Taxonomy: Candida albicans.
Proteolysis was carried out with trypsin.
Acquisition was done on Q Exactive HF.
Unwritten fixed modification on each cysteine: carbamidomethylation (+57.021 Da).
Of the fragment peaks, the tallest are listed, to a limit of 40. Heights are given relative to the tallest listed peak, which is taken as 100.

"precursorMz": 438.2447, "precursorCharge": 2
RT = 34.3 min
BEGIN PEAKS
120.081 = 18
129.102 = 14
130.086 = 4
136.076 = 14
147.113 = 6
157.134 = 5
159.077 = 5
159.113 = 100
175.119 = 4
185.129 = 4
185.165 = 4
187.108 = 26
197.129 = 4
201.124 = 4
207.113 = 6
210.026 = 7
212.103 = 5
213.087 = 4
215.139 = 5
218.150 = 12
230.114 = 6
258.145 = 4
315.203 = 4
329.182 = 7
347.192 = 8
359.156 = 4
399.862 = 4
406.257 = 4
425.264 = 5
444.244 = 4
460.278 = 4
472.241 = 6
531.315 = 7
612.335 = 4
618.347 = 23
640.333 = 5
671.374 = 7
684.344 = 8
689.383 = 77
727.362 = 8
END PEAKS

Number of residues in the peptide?
Residue count: 9.

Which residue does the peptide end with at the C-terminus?
K, that is, lysine.

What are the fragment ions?
129.10	y1-H2O
130.09	y1-NH3
147.11	y1
157.13	int. AI-CO
159.08	int. AS
159.11	a2
185.13	int. AI
187.11	b2
201.12	y2-NH3
212.10	int. ASA-H2O
218.15	y2
230.11	int. ASA
258.15	b3
329.18	y3-H2O
347.19	y3
460.28	y4
531.32	y5
618.35	y6
640.33	b7-H2O
671.37	y7-H2O
689.38	y7

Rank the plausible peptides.
SVASAIEAK 0.99

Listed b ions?
b2 and b3.